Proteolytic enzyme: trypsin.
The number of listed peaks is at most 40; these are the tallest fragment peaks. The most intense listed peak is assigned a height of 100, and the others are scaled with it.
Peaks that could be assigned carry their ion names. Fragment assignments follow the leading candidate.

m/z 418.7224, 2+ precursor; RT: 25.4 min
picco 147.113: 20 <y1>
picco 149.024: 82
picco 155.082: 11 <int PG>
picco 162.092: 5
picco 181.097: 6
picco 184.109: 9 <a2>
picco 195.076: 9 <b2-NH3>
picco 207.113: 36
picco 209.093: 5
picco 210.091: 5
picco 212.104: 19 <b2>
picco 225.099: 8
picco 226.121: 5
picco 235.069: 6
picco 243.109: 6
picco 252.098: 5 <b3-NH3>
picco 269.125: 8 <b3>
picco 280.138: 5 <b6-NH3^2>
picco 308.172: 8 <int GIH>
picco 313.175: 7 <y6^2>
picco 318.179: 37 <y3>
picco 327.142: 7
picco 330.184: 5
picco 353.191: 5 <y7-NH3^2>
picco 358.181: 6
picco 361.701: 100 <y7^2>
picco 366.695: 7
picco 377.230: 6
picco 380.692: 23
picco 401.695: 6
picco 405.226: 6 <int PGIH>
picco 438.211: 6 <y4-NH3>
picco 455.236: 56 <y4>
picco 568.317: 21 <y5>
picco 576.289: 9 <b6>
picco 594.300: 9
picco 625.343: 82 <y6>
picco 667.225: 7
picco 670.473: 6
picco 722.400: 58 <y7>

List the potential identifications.
NPGIHGNK
Estimated confidence: almost certain, 99%

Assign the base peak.
It is y7^2 at m/z 361.701: the last 7 residues (PGIHGNK), charge 2+.